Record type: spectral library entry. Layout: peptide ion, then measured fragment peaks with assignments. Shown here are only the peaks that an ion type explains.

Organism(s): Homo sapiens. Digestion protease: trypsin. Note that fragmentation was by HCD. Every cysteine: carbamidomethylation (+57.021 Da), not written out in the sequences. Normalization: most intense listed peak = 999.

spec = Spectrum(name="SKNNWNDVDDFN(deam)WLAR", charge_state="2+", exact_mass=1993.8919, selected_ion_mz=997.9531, ms2={159.092: (222, "Imm-W"), 175.119: (518, "y(1)+"), 216.134: (539, "b(2)+"), 229.093: (145, "NN internal"), 246.156: (152, "y(2)+"), 301.128: (126, "NW internal"), 330.178: (362, "b(3)+"), 359.239: (351, "y(3)+"), 545.320: (999, "y(4)+"), 613.271: (168, "b(5)-NH3+"), 807.412: (379, "y(6)+"), 842.345: (148, "b(7)-NH3+"), 922.444: (661, "y(7)+"), 988.954: (133, "precursor-H2O++"), 989.442: (562, "precursor-NH3++"), 1037.477: (775, "y(8)+"), 1136.546: (688, "y(9)+"), 1251.553: (737, "y(10)+"), 1365.609: (939, "y(11)+"), 1551.690: (396, "y(12)+"), 1665.720: (192, "y(13)+"), 1779.776: (169, "y(14)+")})
Estimated confidence: 0.99

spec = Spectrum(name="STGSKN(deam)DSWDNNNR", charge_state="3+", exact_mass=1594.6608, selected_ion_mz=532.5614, ms2={159.092: (743, "Imm-W"), 161.092: (513, "a(2)+"), 175.119: (194, "y(1)+"), 189.087: (429, "b(2)+"), 403.203: (162, "y(3)+"), 517.249: (545, "y(4)+"), 615.250: (87, "y(5)-NH3+"), 632.274: (999, "y(5)+"), 704.298: (735, "y(12)++"), 754.812: (92, "y(13)++"), 760.309: (157, "b(8)-H2O+"), 778.315: (177, "b(8)+"), 905.376: (76, "y(7)+"), 1135.431: (152, "y(9)+")})
Estimated confidence: 0.99

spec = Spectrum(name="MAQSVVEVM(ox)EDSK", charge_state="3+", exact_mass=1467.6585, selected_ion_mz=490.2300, ms2={129.103: (298, "y(1)-H2O+"), 130.087: (147, "y(1)-NH3+"), 147.114: (249, "y(1)+"), 175.091: (227, "y(3)++"), 201.124: (207, "VE-CO internal"), 203.086: (176, "b(2)+"), 229.119: (214, "VE internal"), 234.146: (632, "y(2)+"), 331.144: (263, "b(3)+"), 349.174: (254, "y(3)+"), 362.665: (141, "y(6)++"), 400.167: (460, "b(4)-H2O+"), 418.177: (284, "b(4)+"), 460.205: (195, "y(4)-H2O+"), 478.216: (445, "y(4)+"), 499.236: (469, "b(5)-H2O+"), 517.245: (265, "b(5)+"), 561.255: (464, "y(10)-NH3++"), 625.252: (999, "y(5)+"), 660.324: (363, "y(6)-CH4SO+"), 724.321: (713, "y(6)+"), 789.366: (463, "y(7)-CH4SO+"), 835.354: (385, "y(7)-H2O+"), 853.364: (710, "y(7)+"), 952.431: (240, "y(8)+")})
Estimated confidence: 0.99